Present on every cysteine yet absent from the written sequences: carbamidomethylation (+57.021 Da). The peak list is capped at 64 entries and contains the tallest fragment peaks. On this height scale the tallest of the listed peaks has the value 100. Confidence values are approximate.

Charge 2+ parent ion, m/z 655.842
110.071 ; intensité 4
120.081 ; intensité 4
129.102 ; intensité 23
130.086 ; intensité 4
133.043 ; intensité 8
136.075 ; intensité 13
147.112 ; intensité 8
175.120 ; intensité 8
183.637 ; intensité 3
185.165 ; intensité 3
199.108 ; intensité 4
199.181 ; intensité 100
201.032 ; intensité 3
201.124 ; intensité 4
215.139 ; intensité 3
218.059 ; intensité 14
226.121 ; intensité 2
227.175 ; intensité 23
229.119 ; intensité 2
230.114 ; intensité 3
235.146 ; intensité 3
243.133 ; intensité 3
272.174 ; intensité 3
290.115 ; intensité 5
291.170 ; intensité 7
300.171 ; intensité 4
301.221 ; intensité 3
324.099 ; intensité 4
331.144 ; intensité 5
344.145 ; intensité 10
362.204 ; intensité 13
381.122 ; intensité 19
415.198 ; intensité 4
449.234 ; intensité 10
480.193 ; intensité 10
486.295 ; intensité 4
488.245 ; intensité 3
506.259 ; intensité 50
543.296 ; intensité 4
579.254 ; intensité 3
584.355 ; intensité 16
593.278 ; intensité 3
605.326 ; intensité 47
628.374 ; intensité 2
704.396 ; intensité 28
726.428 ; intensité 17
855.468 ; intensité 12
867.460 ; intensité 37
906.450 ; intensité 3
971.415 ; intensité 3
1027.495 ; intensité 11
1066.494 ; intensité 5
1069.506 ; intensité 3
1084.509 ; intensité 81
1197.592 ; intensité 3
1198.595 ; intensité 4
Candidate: LIGCYVVGSAGSK [secure]
Modifications: only the fixed ones
Theoretical neutral mass: 1309.6700 Da
Explained intensity: 78%
Organism: Solanum lycopersicum
Residues whose order the peaks leave open: G11-S12
Fragment ions: 129.10 = y1-18, 130.09 = y1-17, 133.04 = immonium C(cam), 136.08 = immonium Y, 147.11 = y1, 199.18 = a2, 218.06 = GC internal, 227.18 = b2, 291.17 = y3, 324.10 = CY internal, 331.14 = IGC internal, 362.20 = y4, 381.12 = GCY internal, 449.23 = y5, 480.19 = GCYV internal, 488.25 = y6-18, 506.26 = y6, 605.33 = y7, 704.40 = y8, 867.46 = y9, 1027.50 = y10, 1066.49 = y11-18, 1084.51 = y11, 1197.59 = y12, 1198.60 = y12 M+1
Apparently also in the isolation window: LDDLEAAPAAVAR (2+, m/z 656.35): 175.12 = y1, 229.12 = b2, 344.15 = b3, 584.36 = y6, 726.43 = y8, 855.47 = y9

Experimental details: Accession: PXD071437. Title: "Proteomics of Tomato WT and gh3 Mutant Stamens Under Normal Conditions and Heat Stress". The sample originates from Solanum lycopersicum. Experimental condition: strain: Micro-Tom; material: stamens from 10 mm floral buds. Cleaved with trypsin. The instrument in this experiment was Q Exactive.